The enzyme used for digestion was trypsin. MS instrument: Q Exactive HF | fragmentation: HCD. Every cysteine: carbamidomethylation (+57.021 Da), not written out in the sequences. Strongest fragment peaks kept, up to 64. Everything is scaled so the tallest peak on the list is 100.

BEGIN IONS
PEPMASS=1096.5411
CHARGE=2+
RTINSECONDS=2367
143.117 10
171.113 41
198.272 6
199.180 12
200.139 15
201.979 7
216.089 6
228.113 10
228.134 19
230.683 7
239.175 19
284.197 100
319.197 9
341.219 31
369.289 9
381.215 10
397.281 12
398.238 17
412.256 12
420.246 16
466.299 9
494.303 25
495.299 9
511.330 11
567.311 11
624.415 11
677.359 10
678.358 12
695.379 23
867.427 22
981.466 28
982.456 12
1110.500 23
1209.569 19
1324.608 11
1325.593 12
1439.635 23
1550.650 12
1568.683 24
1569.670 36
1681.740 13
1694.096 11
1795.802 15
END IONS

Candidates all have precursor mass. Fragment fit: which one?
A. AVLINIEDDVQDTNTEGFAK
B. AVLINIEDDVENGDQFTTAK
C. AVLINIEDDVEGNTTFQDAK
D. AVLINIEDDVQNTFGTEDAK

Selected: B, AVLINIEDDVENGDQFTTAK. b and y ions with a match: 14 for A, 18 for B, 13 for C and 13 for D.

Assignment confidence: firm
Matched peaks:
- a2, 143.117
- b2, 171.113
- y2-18, 200.139
- internal IN, 228.134
- b3, 284.197
- y3, 319.197
- internal LIN, 341.219
- a4, 369.289
- b4, 397.281
- y4, 420.246
- b5-17, 494.303
- b5, 511.330
- y5, 567.311
- b6, 624.415
- y6-18, 677.359
- y6-17, 678.358
- y6, 695.379
- y8, 867.427
- y9, 981.466
- y10, 1110.500
- y11, 1209.569
- y12, 1324.608
- y13, 1439.635
- y14-18, 1550.650
- y14, 1568.683
- y15, 1681.740
- y16, 1795.802